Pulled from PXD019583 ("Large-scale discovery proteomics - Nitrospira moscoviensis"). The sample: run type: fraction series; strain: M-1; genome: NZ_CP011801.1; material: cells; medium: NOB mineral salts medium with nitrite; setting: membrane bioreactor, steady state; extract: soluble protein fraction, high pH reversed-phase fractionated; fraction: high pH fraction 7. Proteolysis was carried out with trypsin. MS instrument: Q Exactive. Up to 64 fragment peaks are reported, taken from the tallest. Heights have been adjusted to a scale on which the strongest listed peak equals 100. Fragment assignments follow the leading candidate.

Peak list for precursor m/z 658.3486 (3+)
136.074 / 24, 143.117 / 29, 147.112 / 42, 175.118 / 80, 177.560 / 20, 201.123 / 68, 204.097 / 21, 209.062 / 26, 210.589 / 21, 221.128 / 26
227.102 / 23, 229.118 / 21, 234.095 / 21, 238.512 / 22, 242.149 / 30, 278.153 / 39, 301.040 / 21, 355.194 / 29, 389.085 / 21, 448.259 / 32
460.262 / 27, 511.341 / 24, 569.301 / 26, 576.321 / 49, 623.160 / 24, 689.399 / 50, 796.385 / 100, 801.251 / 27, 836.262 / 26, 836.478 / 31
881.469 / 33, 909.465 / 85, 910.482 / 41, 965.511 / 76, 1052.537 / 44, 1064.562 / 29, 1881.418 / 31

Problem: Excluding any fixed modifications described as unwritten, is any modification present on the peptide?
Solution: No, none.

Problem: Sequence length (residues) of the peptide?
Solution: 18 residues.

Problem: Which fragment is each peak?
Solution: y(1) +K = 147.112, y(2) +M = 278.153, y(4) +AV = 448.259, y(5) +Q = 576.321, y(6) +L = 689.399, y(7) +F = 836.478, y(8) +E = 965.511, y(9) +V = 1064.562, b(3) +KPE = 355.194, b(8) = 796.385, b(9) +L = 909.465, b(11)^2+ +VE = 569.301, a(9) = 881.469, internal VE-CO = 201.123, internal PE = 227.102, internal VE = 229.118, internal LQ = 242.149

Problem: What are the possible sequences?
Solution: KPEPESAGLVEFLQAVMK
Conf.: very high

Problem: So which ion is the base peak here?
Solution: m/z 796.385: b(8), the first 8 residues (KPEPESAG), charge 1+.

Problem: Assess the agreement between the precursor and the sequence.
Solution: Taking 658.3519 as the calculated m/z, the error equals -5.1 ppm.

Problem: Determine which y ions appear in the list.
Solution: y1, y2, y4, y5, y6, y7, y8 and y9.